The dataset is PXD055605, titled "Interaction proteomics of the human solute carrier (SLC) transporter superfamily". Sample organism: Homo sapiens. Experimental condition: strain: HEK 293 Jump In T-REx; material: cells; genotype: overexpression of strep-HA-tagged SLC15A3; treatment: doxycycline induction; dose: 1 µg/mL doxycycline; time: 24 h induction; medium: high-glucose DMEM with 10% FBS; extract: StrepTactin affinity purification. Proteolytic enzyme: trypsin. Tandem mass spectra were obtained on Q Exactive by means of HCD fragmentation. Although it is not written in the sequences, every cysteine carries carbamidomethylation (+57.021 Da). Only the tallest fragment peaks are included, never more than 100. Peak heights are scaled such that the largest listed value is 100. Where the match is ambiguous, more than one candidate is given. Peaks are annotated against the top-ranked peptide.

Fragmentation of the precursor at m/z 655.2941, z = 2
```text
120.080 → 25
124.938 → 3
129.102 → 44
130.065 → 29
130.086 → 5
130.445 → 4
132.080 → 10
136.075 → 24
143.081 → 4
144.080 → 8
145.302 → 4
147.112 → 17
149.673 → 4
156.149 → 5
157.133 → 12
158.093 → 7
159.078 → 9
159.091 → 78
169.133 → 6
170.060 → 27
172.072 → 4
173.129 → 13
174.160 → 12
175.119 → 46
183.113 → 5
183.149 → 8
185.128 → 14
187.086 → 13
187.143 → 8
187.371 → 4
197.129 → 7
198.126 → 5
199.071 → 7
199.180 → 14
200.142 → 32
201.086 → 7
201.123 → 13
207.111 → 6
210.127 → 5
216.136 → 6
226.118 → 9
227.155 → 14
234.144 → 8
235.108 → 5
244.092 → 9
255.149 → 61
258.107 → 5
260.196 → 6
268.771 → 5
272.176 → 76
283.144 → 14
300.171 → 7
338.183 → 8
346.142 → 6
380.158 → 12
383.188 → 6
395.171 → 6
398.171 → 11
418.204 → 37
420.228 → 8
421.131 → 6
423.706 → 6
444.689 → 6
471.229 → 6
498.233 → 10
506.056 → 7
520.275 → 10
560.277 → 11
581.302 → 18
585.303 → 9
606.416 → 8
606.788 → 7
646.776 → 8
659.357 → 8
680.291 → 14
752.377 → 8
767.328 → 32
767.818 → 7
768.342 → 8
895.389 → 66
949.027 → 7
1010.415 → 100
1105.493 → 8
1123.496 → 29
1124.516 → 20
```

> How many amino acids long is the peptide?
Number of residues: 11.

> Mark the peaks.
1010.415 → y9+
159.091 → immonium W
272.176 → a2+
895.389 → y8+
175.119 → y1+
418.204 → y3+
767.328 → y6+
1123.496 → y10+
120.080 → immonium F
680.291 → y5+
244.092 → int NE
159.078 → int AS
646.776 → precursor-NH3++
1105.493 → y10-H2O+
158.093 → y1-NH3+
300.171 → b2+
207.111 → int SF-CO
235.108 → int SF

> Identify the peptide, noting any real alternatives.
WLDGASFDNER (0.99)

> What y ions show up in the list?
y1, y3, y5, y6, y8, y9 and y10.

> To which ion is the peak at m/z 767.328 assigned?
m/z 767.328, ion y6+, the last 6 residues (SFDNER), charge 1+.

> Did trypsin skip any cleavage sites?
No missed sites.

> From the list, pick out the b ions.
b2.